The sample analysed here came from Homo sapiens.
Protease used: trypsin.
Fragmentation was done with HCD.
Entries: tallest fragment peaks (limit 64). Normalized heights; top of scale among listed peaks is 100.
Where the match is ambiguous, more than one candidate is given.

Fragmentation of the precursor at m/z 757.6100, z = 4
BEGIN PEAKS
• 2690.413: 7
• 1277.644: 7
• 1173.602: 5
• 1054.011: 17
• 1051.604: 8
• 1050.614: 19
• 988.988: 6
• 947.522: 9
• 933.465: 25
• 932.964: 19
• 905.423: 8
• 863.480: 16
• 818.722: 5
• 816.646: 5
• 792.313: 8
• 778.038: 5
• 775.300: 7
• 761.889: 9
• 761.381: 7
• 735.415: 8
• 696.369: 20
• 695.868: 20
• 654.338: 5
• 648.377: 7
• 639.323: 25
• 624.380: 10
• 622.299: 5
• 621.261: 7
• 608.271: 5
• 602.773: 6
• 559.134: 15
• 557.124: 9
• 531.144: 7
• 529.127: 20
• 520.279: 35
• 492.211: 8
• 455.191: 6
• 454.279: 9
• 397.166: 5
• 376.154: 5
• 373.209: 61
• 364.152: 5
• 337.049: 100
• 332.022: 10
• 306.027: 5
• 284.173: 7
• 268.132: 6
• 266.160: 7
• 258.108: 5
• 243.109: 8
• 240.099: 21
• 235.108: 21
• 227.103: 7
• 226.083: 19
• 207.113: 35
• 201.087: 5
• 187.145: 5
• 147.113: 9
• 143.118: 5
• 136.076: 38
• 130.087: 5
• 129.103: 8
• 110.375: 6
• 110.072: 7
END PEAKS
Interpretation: YAEQENGINQGSAQM(+15.99)LSENGELKFPEK
Certainty: 90%
PTMs: oxidation on M15
Precursor error: +6.0 ppm
Explained intensity: 38%
Bonds covered: 11 of 26
Assigned peaks:
- y1-H2O, 129.103
- y1-NH3, 130.087
- imm. Y, 136.076
- y1, 147.113
- a2, 207.113
- b2, 235.108
- b3, 364.152
- y3, 373.209
- b4, 492.211
- y4, 520.279
- y11++, 639.323
- y5, 648.377
- y12++, 695.868
- y12++ isotope, 696.369
- b7, 792.313
- y8, 947.522
- y11, 1277.644